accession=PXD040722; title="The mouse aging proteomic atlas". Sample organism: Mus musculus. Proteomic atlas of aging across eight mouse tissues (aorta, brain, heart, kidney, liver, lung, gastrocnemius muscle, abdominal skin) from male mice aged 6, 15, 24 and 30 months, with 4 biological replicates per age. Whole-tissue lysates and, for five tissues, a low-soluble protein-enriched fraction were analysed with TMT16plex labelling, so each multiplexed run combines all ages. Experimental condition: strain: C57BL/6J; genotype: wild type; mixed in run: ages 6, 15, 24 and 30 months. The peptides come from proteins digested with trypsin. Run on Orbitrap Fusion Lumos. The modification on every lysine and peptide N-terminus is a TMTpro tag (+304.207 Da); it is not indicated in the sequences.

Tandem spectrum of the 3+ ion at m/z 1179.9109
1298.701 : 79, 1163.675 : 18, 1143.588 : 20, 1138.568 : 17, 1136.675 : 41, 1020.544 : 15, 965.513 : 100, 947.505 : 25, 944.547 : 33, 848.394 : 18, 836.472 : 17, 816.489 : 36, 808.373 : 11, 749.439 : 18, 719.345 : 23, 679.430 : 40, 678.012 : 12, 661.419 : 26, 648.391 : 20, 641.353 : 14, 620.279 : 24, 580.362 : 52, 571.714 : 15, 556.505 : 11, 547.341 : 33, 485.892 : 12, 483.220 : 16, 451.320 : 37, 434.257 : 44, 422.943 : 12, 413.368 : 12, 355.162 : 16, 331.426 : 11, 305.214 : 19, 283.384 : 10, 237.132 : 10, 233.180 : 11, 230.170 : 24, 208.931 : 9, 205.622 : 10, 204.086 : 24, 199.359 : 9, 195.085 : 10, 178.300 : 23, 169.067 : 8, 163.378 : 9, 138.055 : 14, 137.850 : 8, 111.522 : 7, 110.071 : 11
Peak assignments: y1 at 451.320 | y2 at 580.362 | y3 at 679.430 | y4 at 816.489 | y6 at 944.547 | y9 at 1298.701 | b1 at 434.257 | b2 at 547.341 | b3 at 648.391 | b4 at 749.439 | b5 at 836.472 | b6 at 965.513 | y3-H2O at 661.419 | b6-H2O at 947.505 | internal PQE at 355.162 | internal PQEGA at 483.220 | internal PQEGAH at 620.279 | immonium H at 110.071 | tag ion at 305.214
Top candidate: EITTSEPGSSEMGASDQLDPQEGAHVEK
Reliability: 0.90
Could also be: none
Formula: C135[13C]14H239N35[15N]4O57S
Monoisotopic mass: 3536.7074 Da
Precursor error: +1.0 ppm
Intensity explained: 59%
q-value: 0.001
Source protein: Golgi-specific brefeldin A-resistance guanine nucleotide exchange factor 1 (Gbf1, Q6DFZ1)
Position in protein: 317-344
Residues whose order the peaks leave open: P7-D19, P20-E22, G23-A24